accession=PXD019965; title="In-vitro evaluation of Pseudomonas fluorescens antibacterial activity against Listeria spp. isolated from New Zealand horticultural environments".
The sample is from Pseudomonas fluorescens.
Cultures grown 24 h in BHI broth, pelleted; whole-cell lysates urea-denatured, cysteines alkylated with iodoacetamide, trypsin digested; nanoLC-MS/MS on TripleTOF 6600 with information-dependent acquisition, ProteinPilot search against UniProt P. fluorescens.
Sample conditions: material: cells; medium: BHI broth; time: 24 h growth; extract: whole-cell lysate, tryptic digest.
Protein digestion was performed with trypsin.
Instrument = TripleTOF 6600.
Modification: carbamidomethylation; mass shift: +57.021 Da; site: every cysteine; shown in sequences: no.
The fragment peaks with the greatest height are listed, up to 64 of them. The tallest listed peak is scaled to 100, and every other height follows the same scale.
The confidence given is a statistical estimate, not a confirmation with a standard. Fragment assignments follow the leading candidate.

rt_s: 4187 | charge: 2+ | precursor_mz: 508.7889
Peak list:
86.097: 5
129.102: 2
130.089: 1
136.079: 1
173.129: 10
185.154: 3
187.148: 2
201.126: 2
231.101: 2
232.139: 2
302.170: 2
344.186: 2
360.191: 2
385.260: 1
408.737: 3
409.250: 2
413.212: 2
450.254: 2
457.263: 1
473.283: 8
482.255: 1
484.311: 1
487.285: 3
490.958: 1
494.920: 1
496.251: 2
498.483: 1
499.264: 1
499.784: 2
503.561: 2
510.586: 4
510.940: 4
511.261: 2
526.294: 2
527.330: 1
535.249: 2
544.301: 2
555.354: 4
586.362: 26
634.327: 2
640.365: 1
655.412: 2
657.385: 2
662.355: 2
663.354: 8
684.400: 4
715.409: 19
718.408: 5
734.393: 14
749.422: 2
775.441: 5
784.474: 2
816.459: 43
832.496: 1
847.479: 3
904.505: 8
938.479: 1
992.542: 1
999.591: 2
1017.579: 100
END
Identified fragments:
L/I immonium 86.097
a2+ 173.129
b2+ 201.126
y2+ 232.139
b3+ 302.170
y7++ 408.737
internal LTEL 457.263
y4+ 473.283
p-H2O++ 499.784
b5-H2O+ 526.294
b5+ 544.301
y5+ 586.362
b6+ 657.385
y6+ 715.409
y7+ 816.459
Proposed sequence: SLTELLQGR
P(correct): 99%
PTMs: none; Mass error: -2.9 ppm; Cleavages seen: 6 of 8; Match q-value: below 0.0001; Precursor neutral mass: 1015.563 Da
Probable co-eluting peptide: LGLANVQFR/2 at m/z 509.29, with y5+ 663.354, y6+ 734.393, y7+ 847.479, y8+ 904.505